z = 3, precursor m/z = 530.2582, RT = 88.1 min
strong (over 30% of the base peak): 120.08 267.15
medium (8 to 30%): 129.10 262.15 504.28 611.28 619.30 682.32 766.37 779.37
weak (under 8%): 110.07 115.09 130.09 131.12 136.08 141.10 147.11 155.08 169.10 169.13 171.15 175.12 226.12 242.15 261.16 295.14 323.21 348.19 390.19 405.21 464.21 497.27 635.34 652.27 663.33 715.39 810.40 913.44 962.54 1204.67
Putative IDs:
1. KYEELFPAFSDSR	0.99
Calculated monoisotopic mass: 1587.7569 Da
Explained intensity: 52%
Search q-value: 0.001
Taxon: Bos taurus
Precursor neutral mass: 1587.753 Da
Cleavage: one end was not made by the enzyme
Residues whose order the peaks leave open: K1-L5, S10-D11
Interpreted peaks: immonium F = 120.08, immonium Y = 136.08, int PA-CO = 141.10, int PA = 169.10, y1 = 175.12, y2 = 262.15, y7(2+) = 390.19, y4 = 464.21, y5 = 611.28, a5 = 635.34, b5 = 663.33, y6 = 682.32, y7 = 779.37, b6 = 810.40

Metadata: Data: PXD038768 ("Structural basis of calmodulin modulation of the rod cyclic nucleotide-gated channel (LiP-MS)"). Organism: Bos taurus. Conditions of this sample: material: rod outer segment membranes. Protease: trypsin. The peptide ions were fragmented by HCD; the mass spectrometer was Orbitrap Exploris 480.